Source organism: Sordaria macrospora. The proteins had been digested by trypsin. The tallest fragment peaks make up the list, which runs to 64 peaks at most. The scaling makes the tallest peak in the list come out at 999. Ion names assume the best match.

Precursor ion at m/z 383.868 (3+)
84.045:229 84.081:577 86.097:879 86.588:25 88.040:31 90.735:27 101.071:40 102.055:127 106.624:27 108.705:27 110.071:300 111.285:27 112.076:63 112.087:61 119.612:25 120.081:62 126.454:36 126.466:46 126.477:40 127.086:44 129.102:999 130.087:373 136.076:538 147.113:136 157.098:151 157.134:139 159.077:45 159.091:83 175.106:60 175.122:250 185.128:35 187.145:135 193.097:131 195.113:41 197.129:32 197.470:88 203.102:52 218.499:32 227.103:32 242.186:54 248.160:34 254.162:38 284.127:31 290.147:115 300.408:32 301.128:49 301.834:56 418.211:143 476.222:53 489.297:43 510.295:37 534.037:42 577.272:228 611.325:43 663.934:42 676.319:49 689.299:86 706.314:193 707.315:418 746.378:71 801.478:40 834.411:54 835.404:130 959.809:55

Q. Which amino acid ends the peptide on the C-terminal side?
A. Arginine, R.

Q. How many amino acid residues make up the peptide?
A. The peptide is 9 residues long.

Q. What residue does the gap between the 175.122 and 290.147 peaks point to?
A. gap=115.025; residue=aspartate (D); residue mass=115.027

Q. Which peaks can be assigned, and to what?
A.
86.10 → Imm-L/I
84.08 → Imm-K-NH3
175.12 → y1
84.05 → Imm-E-H2O
577.27 → y4
706.31 → y5
102.06 → Imm-E
290.15 → y2
689.30 → y5-NH3
159.09 → Imm-W
112.09 → Imm-R-NH3
175.11 → a2
834.41 → y6
476.22 → y3
203.10 → b2
88.04 → Imm-D

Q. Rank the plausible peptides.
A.
1. TTLKETWDR (confidence 0.99)

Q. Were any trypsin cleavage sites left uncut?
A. The peptide has 1, after K4.

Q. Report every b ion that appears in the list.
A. b2.

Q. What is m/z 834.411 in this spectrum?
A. m/z 834.411 is identified as y6, representing the last 6 residues (KETWDR), charge 1+.